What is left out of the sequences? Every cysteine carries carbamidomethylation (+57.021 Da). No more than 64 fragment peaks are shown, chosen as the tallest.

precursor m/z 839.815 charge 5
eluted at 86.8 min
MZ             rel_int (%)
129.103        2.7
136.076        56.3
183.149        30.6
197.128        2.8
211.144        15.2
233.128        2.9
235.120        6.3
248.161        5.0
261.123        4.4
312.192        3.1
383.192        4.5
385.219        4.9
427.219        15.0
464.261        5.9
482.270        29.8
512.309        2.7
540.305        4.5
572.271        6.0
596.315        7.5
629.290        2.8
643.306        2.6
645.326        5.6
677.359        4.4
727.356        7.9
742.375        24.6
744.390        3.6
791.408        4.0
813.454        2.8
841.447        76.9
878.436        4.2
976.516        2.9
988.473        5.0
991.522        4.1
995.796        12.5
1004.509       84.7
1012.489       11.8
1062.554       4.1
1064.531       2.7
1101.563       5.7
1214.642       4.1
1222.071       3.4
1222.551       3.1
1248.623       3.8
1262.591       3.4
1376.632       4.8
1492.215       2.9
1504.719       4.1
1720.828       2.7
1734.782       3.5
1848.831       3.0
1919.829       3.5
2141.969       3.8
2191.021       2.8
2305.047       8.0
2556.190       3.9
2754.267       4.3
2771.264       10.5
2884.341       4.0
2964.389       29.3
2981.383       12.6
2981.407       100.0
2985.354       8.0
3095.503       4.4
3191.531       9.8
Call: VPYPN[Deamidated]GIVYPLPLTDIHNSLAADNDKNSYGDLMNPHTK - fairly high
Modified residues: deamidation on N5
Chemical formula: C187H284N48O60S
Share of listed intensity explained: 87%
Cleavages seen: 23 of 37
Protein: Merozoite surface protein 1 (MSP1, Q8I0U8)
Taxon: Plasmodium falciparum
Measured neutral mass: 4194.039 Da
Peak assignments:
- y27, 2981.407
- b9, 1004.509
- b8, 841.447
- immonium Y, 136.076
- internal PL-CO, 183.149
- y4, 482.270
- y27-NH3, 2964.389
- b7, 742.375
- internal PL, 211.144
- internal PLTD, 427.219
- y9, 1012.489
- y25, 2771.264
- y29, 3191.531
- y21, 2305.047
- y6, 727.356
- y5, 596.315
- internal PH, 235.120
- b5, 572.271
- y4-H2O, 464.261
- b10, 1101.563
- internal PN[Deamidated]GIVY, 645.326
- y2, 248.161
- y3, 385.219
- y12, 1376.632
- internal PN[Deamidated]GI, 383.192
- internal PLTDI, 540.305
- internal PLTDIH, 677.359
- internal PY, 261.123
- y25-NH3, 2754.267
- y13, 1504.719
- b11, 1214.642
- y26, 2884.341
- y17, 1919.829
- y11, 1262.591
- internal PLT, 312.192
- y16, 1848.831
- a9, 976.516
- y4-NH3(2+), 233.128
- b2, 197.128
- y20, 2191.021
- a8, 813.454
- b6, 629.290
- y29(3+), 1064.531
- y1-H2O, 129.103
- internal PYPN[Deamidated]GI, 643.306

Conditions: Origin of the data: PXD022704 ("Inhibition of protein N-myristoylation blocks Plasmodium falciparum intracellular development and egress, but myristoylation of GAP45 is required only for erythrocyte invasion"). Sample origin: Plasmodium falciparum 3D7. Sample conditions: strain: 3D7; material: schizont-stage parasites (saponin-lysed infected erythrocytes); treatment: vehicle (DMSO); time: 11 hours labelling, 34 to 45 hours post-invasion; medium: RPMI 1640 with Albumax II; extract: YnMyr-labelled proteins, neutravidin enriched. Digestion enzyme: trypsin. Source instrument: Q Exactive.